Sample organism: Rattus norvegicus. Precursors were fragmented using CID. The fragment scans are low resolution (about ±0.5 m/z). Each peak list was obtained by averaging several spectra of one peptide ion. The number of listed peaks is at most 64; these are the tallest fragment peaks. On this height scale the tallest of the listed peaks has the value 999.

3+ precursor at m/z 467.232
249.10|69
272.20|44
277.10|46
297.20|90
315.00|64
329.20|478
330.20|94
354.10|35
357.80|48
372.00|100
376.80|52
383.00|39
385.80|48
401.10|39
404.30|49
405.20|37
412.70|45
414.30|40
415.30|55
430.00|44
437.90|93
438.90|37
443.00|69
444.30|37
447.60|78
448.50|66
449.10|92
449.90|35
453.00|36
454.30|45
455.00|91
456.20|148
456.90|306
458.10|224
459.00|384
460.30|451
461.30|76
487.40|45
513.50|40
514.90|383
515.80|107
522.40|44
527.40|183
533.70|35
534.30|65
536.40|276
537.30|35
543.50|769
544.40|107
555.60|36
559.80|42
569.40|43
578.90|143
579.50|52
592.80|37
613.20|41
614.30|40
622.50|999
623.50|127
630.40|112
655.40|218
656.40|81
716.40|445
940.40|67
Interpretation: GVSAGPGPM(+15.99)GLMGPR (confidence 0.99)
Modifications: oxidation on M9; Chemical formula: C58H98N18O18S2; Protein: Collagen alpha-2(I) chain (Col1a2, P02466); Taxon: Rattus norvegicus
Explained peaks:
272.20 y2
297.20 b4-H2O
329.20 y3
385.80 b9²⁺
414.30 b10²⁺
437.90 y8²⁺
460.30 y4
461.30 y4 M+1
514.90 y10²⁺
527.40 b12-H2O²⁺
536.40 b12²⁺
543.50 y11²⁺
578.90 y12²⁺
622.50 y13²⁺
630.40 y6